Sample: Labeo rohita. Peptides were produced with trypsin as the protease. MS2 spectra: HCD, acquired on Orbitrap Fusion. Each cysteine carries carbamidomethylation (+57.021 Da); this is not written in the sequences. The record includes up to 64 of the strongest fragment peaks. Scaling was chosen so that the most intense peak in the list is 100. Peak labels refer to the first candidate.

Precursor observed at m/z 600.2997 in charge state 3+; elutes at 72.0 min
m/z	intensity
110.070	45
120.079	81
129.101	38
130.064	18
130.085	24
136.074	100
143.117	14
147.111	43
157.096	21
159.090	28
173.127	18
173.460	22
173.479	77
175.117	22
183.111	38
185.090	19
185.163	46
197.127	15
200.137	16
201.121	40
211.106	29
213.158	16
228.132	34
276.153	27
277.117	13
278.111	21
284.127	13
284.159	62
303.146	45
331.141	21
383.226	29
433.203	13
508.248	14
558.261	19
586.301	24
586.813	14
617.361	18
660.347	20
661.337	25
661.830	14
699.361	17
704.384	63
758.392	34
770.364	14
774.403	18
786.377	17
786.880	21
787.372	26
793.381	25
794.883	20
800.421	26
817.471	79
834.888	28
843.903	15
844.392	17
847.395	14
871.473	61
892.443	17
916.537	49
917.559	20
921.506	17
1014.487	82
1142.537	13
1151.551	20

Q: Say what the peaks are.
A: y1 +K = 147.111 | y2 +E = 276.153 | y6 = 770.364 | y8 +PF = 1014.487 | y9 +H = 1151.551 | y11++ +GL = 661.337 | y13++ +SY = 786.377 | b2 +LN = 228.132 | y1-H2O = 129.101 | y1-NH3 = 130.085 | y14-NH3++ = 834.888 | b2-NH3 = 211.106 | a2 = 200.137 | H immonium = 110.070 | F immonium = 120.079 | Y immonium = 136.074 | y13++ M+1 = 786.880

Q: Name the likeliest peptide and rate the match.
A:
* LNSYGLHPFYMSLEK [99%]
Likely co-fragmented peptide: SPVVLSVLTER/2 at m/z 600.35, with y1 = 175.117 | b2 = 185.090 | b3 = 284.159 | b4 = 383.226 | y6 = 704.384 | y7 = 817.471 | y8 = 916.537